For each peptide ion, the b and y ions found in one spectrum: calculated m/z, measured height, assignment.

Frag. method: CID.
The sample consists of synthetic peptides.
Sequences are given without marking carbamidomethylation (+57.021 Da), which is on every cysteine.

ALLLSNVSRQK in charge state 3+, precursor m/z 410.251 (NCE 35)
(147.11, 20) y1
(185.13, 1272) b2
(216.14, 5) y3++
(259.66, 9) y4++
(275.17, 13) y2
(298.21, 418) b3
(309.19, 50) y5++
(366.21, 78) y6++
(431.27, 8) y3
(466.27, 1893) y8++
(498.33, 21) b5
(518.30, 89) y4
(522.81, 10000) y9++
(579.35, 210) y10++
(617.37, 35) y5
(711.44, 2) b7
(731.42, 10) y6
(798.47, 1) b8

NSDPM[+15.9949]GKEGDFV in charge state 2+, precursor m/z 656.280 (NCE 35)
(202.08, 1354) b2
(265.15, 1560) y2
(317.11, 1318) b3
(376.18, 155) y7++
(380.18, 95) y3
(414.16, 189) b4
(437.20, 250) y4
(438.18, 86) b8++
(466.69, 442) b9++
(498.23, 9204) y9++
(524.21, 1744) b10++
(555.74, 3159) y10++
(561.20, 1733) b5
(566.25, 1965) y5
(597.74, 10000) b11++
(599.26, 1610) y11++
(618.22, 344) b6
(694.34, 281) y6
(746.31, 899) b7
(751.36, 1772) y7
(875.36, 986) b8
(898.40, 283) y8
(932.38, 513) b9
(995.45, 7778) y9
(1047.40, 3459) b10
(1110.48, 1436) y10
(1194.47, 210) b11
(1197.51, 55) y11

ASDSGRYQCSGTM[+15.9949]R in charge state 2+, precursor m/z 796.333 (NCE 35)
(361.14, 34) b4
(369.16, 18) b7++
(418.16, 69) b5
(423.20, 12) y3
(433.19, 20) b8++
(480.22, 116) y4
(513.21, 17) b9++
(556.72, 17) b10++
(567.26, 135) y5
(574.26, 471) b6
(585.24, 21) b11++
(587.76, 66) y9++
(659.78, 10000) y11++
(717.30, 543) y12++
(727.29, 385) y6
(737.32, 444) b7
(760.81, 193) y13++
(855.34, 243) y7
(865.38, 445) b8
(1018.41, 472) y8
(1025.41, 211) b9
(1112.44, 249) b10
(1169.46, 136) b11
(1231.53, 22) y10
(1270.51, 81) b12
(1417.55, 316) b13

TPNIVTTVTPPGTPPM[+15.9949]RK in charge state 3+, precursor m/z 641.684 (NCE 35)
(199.11, 444) b2
(274.15, 60) y4++
(303.21, 27) y2
(313.15, 367) b3
(322.68, 357) y5++
(373.20, 167) y6++
(426.23, 2051) b4
(450.24, 528) y8++
(450.25, 528) y3
(498.77, 9634) y9++
(525.30, 1143) b5
(547.30, 150) y4
(549.29, 2245) y10++
(598.83, 1036) y11++
(626.35, 627) b6
(644.35, 40) y5
(649.35, 367) y12++
(699.87, 5542) y13++
(727.40, 321) b7
(745.40, 150) y6
(749.41, 10000) y14++
(802.42, 215) y7
(805.95, 1527) y15++
(826.47, 403) b8
(862.97, 3091) y16++
(888.97, 62) b17++
(899.48, 1060) y8
(911.50, 538) y17++
(927.51, 769) b9
(996.53, 817) y9
(1024.57, 4) b10
(1097.58, 122) y10
(1121.62, 9) b11
(1178.64, 36) b12
(1196.65, 10) y11
(1279.69, 75) b13
(1297.69, 9) y12

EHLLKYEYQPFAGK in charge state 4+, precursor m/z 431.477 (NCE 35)
(138.09, 19) y3++
(147.11, 478) y1
(204.13, 470) y2
(247.14, 96) b4++
(260.15, 3621) y5++
(262.15, 88) b6+++
(267.11, 97) b2
(275.17, 3269) y3
(305.16, 61) b7+++
(311.19, 94) b5++
(324.18, 133) y6++
(359.52, 382) b8+++
(380.19, 163) b3
(392.72, 1521) b6++
(402.20, 10000) b9+++
(422.24, 1804) y4
(434.56, 72) b10+++
(448.57, 632) y11+++
(457.24, 436) b7++
(483.58, 1320) b11+++
(486.27, 273) y12+++
(493.28, 265) b4
(507.26, 496) b12+++
(519.29, 8188) y5
(526.26, 402) b13+++
(531.95, 265) y13+++
(538.77, 3372) b8++
(602.80, 5718) b9++
(621.37, 96) b5
(647.35, 319) y6
(651.33, 1598) b10++
(672.35, 17) y11++
(724.86, 90) b11++
(760.38, 20) b12++
(784.44, 8) b6
(810.41, 10) y7
(913.48, 29) b7
(939.46, 6) y8

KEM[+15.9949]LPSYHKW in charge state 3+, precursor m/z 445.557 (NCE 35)
(167.10, 160) y2++
(203.09, 282) b3++
(205.10, 2081) y1
(235.63, 1705) y3++
(258.14, 380) b2
(259.64, 182) b4++
(308.16, 573) b5++
(317.16, 2563) y4++
(333.19, 3042) y2
(351.68, 991) b6++
(360.68, 185) y5++
(405.18, 1288) b3
(409.20, 7549) y6++
(465.75, 847) y7++
(470.25, 5659) y3
(518.26, 5513) b4
(539.26, 1740) y8++
(565.79, 10000) b9++
(603.78, 5625) y9++
(615.32, 295) b5
(633.31, 3132) y4
(702.35, 2239) b6
(720.35, 2917) y5
(817.40, 2388) y6
(865.41, 608) b7
(930.48, 171) y7
(1002.47, 286) b8

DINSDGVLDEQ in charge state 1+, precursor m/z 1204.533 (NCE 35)
(343.16, 20) b3
(391.15, 41) y3
(430.19, 190) b4
(504.23, 409) y4
(545.22, 395) b5
(602.24, 349) b6
(603.30, 253) y5
(660.32, 1175) y6
(701.31, 5386) b7
(775.35, 639) y7
(814.39, 5210) b8
(862.38, 1312) y8
(929.42, 3887) b9
(976.42, 2854) y9
(1058.46, 10000) b10
(1089.51, 206) y10